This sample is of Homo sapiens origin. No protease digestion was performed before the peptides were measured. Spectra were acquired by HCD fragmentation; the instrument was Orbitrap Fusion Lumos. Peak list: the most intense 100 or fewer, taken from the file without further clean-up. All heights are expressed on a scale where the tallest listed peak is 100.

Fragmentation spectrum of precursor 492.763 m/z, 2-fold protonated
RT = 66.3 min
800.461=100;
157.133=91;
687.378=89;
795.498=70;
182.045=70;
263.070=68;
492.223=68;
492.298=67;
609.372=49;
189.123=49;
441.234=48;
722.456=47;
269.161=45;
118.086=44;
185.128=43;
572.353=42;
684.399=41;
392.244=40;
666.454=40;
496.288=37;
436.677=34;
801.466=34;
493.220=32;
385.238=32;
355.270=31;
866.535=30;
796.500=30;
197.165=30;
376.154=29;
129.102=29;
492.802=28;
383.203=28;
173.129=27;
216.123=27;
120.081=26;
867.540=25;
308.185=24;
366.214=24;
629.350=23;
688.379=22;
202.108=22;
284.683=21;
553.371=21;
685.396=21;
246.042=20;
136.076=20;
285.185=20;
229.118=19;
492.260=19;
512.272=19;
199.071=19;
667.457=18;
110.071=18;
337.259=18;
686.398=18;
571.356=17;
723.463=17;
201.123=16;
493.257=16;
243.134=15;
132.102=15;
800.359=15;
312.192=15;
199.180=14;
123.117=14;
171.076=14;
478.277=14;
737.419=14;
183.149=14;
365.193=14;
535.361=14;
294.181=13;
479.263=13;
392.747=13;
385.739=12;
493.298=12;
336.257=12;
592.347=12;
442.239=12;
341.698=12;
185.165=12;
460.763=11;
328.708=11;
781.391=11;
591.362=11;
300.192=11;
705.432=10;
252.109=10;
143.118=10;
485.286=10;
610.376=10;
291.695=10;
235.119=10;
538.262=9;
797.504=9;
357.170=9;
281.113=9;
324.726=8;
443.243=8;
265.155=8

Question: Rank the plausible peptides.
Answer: DM[+15.9949]LILNHI, 0.99

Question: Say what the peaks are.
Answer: 263.070 [b2] | 609.372 [y5] | 722.456 [y6] | 269.161 [y2] | 496.288 [y4] | 376.154 [b3] | 383.203 [y3] | 199.071 [b2-CH4SO] | 110.071 [Imm-H] | 723.463 [y6 13C] | 132.102 [y1] | 478.277 [y4-H2O] | 365.193 [y3-H2O] | 479.263 [y4-NH3] | 592.347 [y5-NH3] | 460.763 [prec-CH4SO²⁺] | 705.432 [y6-NH3] | 610.376 [y5 13C]
Probable second peptide in the scan: KILPTLEAV, charge 2, m/z 492.31; its peaks: 118.086 [y1] | 189.123 [y2] | 355.270 [b3] | 553.371 [b5] | 629.350 [y6] | 666.454 [b6] | 795.498 [b7] | 866.535 [b8]